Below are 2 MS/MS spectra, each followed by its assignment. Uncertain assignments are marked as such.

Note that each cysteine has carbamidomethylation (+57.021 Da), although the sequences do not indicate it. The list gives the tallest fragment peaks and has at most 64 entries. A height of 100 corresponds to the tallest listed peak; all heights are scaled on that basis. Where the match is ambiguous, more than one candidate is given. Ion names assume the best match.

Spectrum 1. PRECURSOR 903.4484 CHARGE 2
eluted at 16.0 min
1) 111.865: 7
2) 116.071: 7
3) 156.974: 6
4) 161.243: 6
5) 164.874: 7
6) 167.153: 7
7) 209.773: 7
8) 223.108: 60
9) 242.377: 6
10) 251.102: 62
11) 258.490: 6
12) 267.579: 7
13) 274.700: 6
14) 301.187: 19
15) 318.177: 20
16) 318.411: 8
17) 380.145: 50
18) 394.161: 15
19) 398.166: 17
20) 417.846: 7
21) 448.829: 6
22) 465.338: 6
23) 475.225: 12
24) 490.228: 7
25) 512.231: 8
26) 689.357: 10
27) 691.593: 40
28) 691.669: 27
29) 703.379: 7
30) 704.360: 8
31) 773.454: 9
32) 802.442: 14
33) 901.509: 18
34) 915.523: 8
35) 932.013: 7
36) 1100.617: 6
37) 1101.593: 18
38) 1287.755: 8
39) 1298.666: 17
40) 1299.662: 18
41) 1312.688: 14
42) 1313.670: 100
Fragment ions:
  318.18 y2 +E(me)R
  490.23 y4 +GD
  704.36 y6 +TI
  1101.59 y10
  1313.67 y12 +PD
  251.10 b2 +SY
  380.15 b3 +E
  475.23 b4-18
  1298.67 b12-18
  223.11 a2
  398.17 internal PDGQ
  1299.66 b12-18 M+1
Peptide call: SYELPDGQVITIGDE(me)R 40%
Observed mass: 1804.882 Da

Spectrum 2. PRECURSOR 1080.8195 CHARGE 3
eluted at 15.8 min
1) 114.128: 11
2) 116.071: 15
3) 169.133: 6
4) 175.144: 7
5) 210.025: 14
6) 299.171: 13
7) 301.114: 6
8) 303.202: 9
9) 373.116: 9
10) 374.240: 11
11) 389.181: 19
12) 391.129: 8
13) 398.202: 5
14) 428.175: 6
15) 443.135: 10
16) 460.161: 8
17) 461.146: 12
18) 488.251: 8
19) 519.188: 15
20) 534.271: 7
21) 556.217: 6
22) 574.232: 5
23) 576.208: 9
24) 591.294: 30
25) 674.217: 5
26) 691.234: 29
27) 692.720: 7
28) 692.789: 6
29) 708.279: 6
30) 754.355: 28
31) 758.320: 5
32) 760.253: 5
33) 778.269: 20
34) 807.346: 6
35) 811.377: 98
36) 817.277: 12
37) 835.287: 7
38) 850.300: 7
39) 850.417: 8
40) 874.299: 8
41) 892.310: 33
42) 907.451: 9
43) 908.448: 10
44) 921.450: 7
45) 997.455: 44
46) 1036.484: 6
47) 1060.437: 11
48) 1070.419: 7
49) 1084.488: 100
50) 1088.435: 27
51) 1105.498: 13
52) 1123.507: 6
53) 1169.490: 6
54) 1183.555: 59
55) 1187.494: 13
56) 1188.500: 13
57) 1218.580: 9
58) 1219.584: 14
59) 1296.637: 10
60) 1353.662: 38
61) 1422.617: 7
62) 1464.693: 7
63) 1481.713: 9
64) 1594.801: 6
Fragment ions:
  175.14 y1 +K(me2)
  303.20 y2 +Q
  374.24 y3 +A
  534.27 y4 +C
  591.29 y5 +G
  754.36 y6 +Y
  811.38 y7 +G
  997.46 y8 +W
  1084.49 y9 +S
  1183.56 y10 +V
  1296.64 y11 +I
  1353.66 y12 +G
  1481.71 y13 +Q
  1594.80 y14 +L
  391.13 b3 +(me2)-DSC
  519.19 b4 +Q
  576.21 b5 +G
  691.23 b6 +D
  778.27 b7 +S
  835.29 b8 +G
  892.31 b9 +G
  1088.44 b11 +PV
  1187.49 b12 +V
  1464.69 y13-17
  373.12 b3-18
  760.25 b7-18
  817.28 b8-18
  874.30 b9-18
  1070.42 b11-18
  1169.49 b12-18
  116.07 a1
  1060.44 a11
  299.17 internal GQL
  301.11 internal QGD
  460.16 internal CNGQ
  461.15 internal CQGD
  1188.50 b12 M+1
Peptide call: (me2)-DSCQGDSGGPVVCNGQLQGIVSWGYGCAQK(me2) 90%
Mods: dimethylation on the N-terminus and dimethylation on K30
Backbone bonds with an ion: 23 of 29
Observed mass: 3239.437 Da
Order not fixed by the main ion series: D1-C3, P10-V11, C13-Q16

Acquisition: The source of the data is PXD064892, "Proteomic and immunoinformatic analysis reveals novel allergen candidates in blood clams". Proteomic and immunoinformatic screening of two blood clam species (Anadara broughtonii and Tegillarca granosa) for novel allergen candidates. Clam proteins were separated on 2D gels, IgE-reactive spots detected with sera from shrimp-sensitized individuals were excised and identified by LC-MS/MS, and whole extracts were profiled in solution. Lyophilized clam soft tissue; 2D gel spots excised, Coomassie stained, in-gel trypsin digested, C18 StageTip desalted; nanoLC (EASY-nLC 1000, C18) coupled to Q Exactive HF MS/MS. In-solution S-Trap digests run on Orbitrap Exploris 240. Cleavage enzyme: trypsin. Spectra from Orbitrap Exploris 240.